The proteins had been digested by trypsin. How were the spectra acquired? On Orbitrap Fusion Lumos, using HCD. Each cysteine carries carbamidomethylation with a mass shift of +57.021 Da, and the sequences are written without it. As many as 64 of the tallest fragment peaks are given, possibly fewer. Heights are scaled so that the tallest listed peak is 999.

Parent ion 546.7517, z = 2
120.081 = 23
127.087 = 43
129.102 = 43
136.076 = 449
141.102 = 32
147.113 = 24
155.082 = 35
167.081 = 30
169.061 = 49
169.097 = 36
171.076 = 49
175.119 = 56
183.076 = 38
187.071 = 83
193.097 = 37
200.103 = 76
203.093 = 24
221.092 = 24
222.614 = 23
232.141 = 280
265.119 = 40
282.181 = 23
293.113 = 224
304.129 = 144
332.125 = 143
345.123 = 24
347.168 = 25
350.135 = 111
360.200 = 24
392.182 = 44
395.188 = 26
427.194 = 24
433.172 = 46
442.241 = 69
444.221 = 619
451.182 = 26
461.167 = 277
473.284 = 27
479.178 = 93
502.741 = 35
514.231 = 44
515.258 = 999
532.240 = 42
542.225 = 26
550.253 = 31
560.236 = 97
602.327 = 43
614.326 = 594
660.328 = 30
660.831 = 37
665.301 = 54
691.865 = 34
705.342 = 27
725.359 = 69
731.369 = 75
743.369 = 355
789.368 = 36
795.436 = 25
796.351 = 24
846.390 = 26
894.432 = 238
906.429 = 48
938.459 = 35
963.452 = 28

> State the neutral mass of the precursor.
1091.489 Da = 2 × (m/z − 1.00728).

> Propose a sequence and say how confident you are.
EGYEVAPDGR [0.99]

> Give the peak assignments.
136.076 = Imm-Y; 141.102 = internal-AP-CO; 169.061 = b_2-H2O; 169.097 = internal-AP; 175.119 = y_1; 187.071 = b_2; 193.097 = internal-GY-CO; 221.092 = internal-GY; 232.141 = y_2; 265.119 = internal-YE-CO; 293.113 = internal-YE; 332.125 = b_3-H2O; 347.168 = y_3; 350.135 = b_3; 392.182 = internal-YEV; 427.194 = y_4-NH3; 444.221 = y_4; 451.182 = a_4; 461.167 = b_4-H2O; 479.178 = b_4; 515.258 = y_5; 560.236 = b_5-H2O; 614.326 = y_6; 725.359 = y_7-H2O; 743.369 = y_7; 906.429 = y_8; 963.452 = y_9

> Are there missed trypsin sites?
None.

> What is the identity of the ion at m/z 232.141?
The peak at m/z 232.141 belongs to y_2, i.e. the last 2 residues (GR), charge 1+.

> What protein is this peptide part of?
Fibrillin-1 (FBN1, P35555), residues 1960 to 1969.